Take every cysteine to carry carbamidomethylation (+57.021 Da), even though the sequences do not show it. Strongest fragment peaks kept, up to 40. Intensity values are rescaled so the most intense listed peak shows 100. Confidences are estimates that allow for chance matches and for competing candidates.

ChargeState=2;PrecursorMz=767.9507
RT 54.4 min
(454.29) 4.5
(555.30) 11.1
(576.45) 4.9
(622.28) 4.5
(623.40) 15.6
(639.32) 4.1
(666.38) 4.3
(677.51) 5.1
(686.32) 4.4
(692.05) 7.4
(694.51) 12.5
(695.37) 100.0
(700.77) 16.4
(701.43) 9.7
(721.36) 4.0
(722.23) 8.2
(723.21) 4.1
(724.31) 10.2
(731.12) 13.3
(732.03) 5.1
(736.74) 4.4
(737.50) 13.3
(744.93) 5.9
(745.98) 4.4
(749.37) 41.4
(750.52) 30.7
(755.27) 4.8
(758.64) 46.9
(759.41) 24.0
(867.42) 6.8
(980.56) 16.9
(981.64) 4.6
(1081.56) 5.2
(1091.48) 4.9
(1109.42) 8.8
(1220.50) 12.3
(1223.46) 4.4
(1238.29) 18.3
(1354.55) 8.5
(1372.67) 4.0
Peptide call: K[Label:13C(6)]R[Label:13C(6)]EELSNVLAAMR[Label:13C(6)], probability 0.99
Molecular formula: C45[13C]18H113N21O20S | Calculated monoisotopic mass: 1533.8795 Da | Intensity explained: 37% | Bond coverage: 10 of 12 | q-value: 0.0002 | From protein: Large ribosomal subunit protein eL36 (Rpl36, P47964) | Position in protein: 86-98 | Taxon: Mus musculus | Order taken from the database: V8-L9
Assigned peaks: y4 (454.29), y6 (666.38), y8 (867.42), y9 (980.56), y10 (1109.42), y11 (1238.29), y12++ (700.77), b4 (555.30), b6 (755.27), b9 (1081.56), b11 (1223.46), b12 (1354.55), y10-H2O (1091.48), y11-H2O (1220.50), b6-H2O (737.50), precursor-H2O++ (758.64), y9 isotope (981.64)

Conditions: The sample analysed here came from Mus musculus. The study asks which proteins are induced by TGFβ in the mouse pituitary cell line TtT/GF, which has folliculostellate and pericyte-like properties. SILAC was used: vehicle-treated cells in light medium were mixed with heavy-labelled cells treated with TGFβ or with the TGFβ receptor I inhibitor SB431542, in three experiments, with fractionated samples measured twice. Recorded for this sample: strain: TtT/GF; material: cultured cells; silac mix: vehicle (light) and TGFβ (heavy); fraction: fraction 19. The digest was prepared with trypsin. Spectra from LTQ Orbitrap. Expect fragment mass errors of up to 0.5 m/z.